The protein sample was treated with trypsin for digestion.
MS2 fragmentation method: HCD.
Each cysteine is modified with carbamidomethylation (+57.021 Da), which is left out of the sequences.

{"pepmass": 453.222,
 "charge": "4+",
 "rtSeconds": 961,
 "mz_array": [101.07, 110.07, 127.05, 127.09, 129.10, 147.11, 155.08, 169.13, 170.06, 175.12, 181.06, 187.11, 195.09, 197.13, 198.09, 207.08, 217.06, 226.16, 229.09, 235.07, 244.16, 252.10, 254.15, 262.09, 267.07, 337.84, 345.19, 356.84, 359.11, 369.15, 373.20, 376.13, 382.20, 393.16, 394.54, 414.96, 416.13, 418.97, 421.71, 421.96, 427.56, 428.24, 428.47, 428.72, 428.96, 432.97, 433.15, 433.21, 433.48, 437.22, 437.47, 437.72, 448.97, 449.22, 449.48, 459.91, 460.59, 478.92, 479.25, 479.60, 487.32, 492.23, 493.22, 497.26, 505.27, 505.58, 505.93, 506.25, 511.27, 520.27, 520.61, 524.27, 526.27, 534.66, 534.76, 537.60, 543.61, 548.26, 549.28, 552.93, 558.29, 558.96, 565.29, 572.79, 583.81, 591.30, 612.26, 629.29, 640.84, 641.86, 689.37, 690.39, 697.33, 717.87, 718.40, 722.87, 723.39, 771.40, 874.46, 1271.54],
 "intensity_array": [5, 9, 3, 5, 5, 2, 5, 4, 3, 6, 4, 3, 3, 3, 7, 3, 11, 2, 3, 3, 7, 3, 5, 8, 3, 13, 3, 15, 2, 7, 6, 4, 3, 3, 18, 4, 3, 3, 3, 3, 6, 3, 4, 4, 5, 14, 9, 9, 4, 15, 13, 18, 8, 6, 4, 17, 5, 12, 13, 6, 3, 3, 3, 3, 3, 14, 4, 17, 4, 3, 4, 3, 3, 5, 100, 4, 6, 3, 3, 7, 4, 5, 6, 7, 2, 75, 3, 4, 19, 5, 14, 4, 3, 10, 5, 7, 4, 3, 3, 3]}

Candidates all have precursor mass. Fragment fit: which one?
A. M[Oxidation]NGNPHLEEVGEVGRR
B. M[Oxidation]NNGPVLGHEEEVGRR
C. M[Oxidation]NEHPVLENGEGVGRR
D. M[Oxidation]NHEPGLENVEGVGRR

M[Oxidation]NNGPVLGHEEEVGRR (B).

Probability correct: 0.99
Annotated peaks: 534.76: y(9)²⁺, 591.30: y(10)²⁺, 640.84: y(11)²⁺, 394.54: y(10)³⁺, 437.72: y(7)²⁺, 506.25: y(8)²⁺, 459.91: y(12)³⁺, 356.84: y(9)³⁺, 437.22: parent-CH4SO⁴⁺, 689.37: y(12)²⁺, 437.47: parent-CH4SO⁴⁺ iso1, 479.25: y(13)³⁺ iso1, 337.84: y(8)³⁺, 478.92: y(13)³⁺, 717.87: y(13)²⁺, 433.15: b(4), 110.07: H immonium, 448.97: parent-NH3⁴⁺, 262.09: b(2), 369.15: b(4)-CH4SO, 198.09: b(2)-CH4SO, 244.16: y(4)²⁺, 427.56: y(11)³⁺, 175.12: y(1), 373.20: y(6)²⁺, 155.08: int(GP), 254.15: int(GPV), 127.09: int(GP-CO), 169.13: int(PV-CO), 428.72: y(7)-H2O²⁺, 376.13: b(3), 197.13: int(PV), 229.09: int(NN), 416.13: b(4)-NH3, 195.09: int(GH), 359.11: b(3)-NH3